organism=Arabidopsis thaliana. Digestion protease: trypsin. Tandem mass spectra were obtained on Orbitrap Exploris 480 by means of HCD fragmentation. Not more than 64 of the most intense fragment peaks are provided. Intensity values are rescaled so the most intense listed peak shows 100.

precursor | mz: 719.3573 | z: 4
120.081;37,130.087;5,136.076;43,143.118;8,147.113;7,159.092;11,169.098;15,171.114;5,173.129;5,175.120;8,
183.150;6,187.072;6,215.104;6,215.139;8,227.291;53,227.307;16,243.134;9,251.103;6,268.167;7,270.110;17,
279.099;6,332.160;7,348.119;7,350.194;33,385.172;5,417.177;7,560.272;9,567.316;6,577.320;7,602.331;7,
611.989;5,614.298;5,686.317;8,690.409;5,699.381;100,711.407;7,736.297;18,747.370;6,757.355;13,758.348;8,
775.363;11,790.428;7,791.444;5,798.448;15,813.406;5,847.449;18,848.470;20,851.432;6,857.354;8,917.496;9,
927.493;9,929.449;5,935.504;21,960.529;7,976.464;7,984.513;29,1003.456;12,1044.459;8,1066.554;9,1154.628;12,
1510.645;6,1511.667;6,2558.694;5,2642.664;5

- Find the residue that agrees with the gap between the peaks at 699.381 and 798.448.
  For a gap of 99.067, the match is valine (V), with residue mass 99.068.

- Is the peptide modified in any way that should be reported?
  No modification to report.

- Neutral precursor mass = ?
  In daltons, 2873.400, from (m/z − 1.00728) × 4.

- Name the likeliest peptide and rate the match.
  PAYLDGSAPGDFGFDPLGLGEVPANLER (very high)

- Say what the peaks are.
  175.12 y1 | 602.33 y5 | 699.38 y6 | 350.19 y6++ | 798.45 y7 | 927.49 y8 | 984.51 y9 | 1154.63 y11 | 169.10 b2 | 332.16 b3 | 560.27 b5 | 775.36 b8 | 929.45 b10 | 1044.46 b11 | 1510.65 b15 | 686.32 b7-H2O | 757.36 b8-H2O | 747.37 a8 | 143.12 int. LG-CO | 171.11 int. LG | 187.07 int. GE | 215.14 int. LE-CO | 243.13 int. LE | 268.17 int. PLG | 270.11 int. PGD | 417.18 int. PGDF | 567.32 int. PLGLGE | 120.08 imm. F | 136.08 imm. Y

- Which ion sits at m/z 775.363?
  The peak at m/z 775.363 belongs to b8, i.e. the first 8 residues (PAYLDGSA), charge 1+.

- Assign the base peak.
  The peak at m/z 699.381 is assigned to y6, which represents the last 6 residues (PANLER), charge 1+.

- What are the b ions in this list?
  b2, b3, b5, b8, b10, b11 and b15.